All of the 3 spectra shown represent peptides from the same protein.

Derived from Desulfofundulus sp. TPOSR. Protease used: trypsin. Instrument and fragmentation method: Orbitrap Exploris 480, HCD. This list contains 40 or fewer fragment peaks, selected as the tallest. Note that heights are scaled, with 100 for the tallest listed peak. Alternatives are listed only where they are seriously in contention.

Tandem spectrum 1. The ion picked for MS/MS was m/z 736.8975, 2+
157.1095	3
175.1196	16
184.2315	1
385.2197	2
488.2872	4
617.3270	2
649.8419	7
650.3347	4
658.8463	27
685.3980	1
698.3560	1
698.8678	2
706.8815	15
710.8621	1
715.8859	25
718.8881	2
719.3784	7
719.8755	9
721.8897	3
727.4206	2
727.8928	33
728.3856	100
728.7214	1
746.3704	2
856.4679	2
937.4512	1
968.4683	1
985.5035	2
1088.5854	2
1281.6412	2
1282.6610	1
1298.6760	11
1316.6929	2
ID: RVEVSREEALER
Confidence: 99%
Other contenders: none in contention
Fragment annotation: 157.11 (y1-H2O); 175.12 (y1); 385.22 (b3); 488.29 (y4); 617.33 (y5); 649.84 (b11²⁺); 650.33 (y11-NH3²⁺); 658.85 (y11²⁺); 727.42 (b6); 727.89 (precursor-H2O²⁺); 728.39 (precursor-NH3²⁺); 746.37 (y6); 856.47 (b7); 985.50 (b8); 1281.64 (b11-NH3); 1298.68 (b11); 1316.69 (y11)

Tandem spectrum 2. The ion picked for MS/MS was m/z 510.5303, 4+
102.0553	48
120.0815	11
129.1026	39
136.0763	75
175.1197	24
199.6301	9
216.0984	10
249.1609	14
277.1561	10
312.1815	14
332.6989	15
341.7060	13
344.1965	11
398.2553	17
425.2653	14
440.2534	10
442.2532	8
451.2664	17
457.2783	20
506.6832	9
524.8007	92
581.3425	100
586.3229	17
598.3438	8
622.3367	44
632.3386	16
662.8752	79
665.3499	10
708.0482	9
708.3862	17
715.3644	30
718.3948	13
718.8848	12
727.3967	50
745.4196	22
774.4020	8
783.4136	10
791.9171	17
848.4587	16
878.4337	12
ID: KSQLEEYLFRIEEAKR
Confidence: 99%
Other contenders: none in contention
Fragment annotation: 102.06 (immonium E); 120.08 (immonium F); 136.08 (immonium Y); 175.12 (y1); 216.10 (int SQ); 249.16 (int YL-CO); 277.16 (int YL); 344.20 (b3); 440.25 (b4-NH3); 442.25 (y10³⁺); 451.27 (y7²⁺); 457.28 (b4); 524.80 (y8²⁺); 581.34 (y9²⁺); 586.32 (b5); 622.34 (b15³⁺); 632.34 (y5); 662.88 (y10²⁺); 715.36 (b6); 718.39 (y11-H2O²⁺); 718.88 (y11-NH3²⁺); 727.40 (y11²⁺); 745.42 (y6); 791.92 (y12²⁺); 848.46 (y13²⁺); 878.43 (b7)

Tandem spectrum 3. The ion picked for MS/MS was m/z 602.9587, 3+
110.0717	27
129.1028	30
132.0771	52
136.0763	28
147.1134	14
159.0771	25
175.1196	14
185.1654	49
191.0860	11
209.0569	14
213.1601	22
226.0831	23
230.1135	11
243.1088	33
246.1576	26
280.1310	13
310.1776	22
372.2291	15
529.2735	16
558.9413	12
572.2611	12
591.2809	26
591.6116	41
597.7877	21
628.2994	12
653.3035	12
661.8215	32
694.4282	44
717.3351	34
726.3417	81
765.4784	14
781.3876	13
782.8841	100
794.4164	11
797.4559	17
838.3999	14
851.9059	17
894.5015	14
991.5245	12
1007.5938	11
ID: NQLEQFWREEHYK
Confidence: 99%
Other contenders: none in contention
Fragment annotation: 110.07 (immonium H); 129.10 (y1-H2O); 136.08 (immonium Y); 147.11 (y1); 226.08 (b2-NH3); 243.11 (b2); 280.13 (y4-NH3²⁺); 310.18 (y2); 597.79 (y8²⁺); 653.30 (y9-NH3²⁺); 661.82 (y9²⁺); 717.34 (y10-H2O²⁺); 726.34 (y10²⁺); 782.88 (y11²⁺); 838.40 (y12-NH3²⁺)

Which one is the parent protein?
Threonine--tRNA ligase (thrS, A0A1M6F7E6, Desulfofundulus thermosubterraneus).

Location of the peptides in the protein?
RVEVSREEALER (136-147), KSQLEEYLFRIEEAKR (225-240), NQLEQFWREEHYK (274-286).

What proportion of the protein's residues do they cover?
41 of 636 residues covered (6%).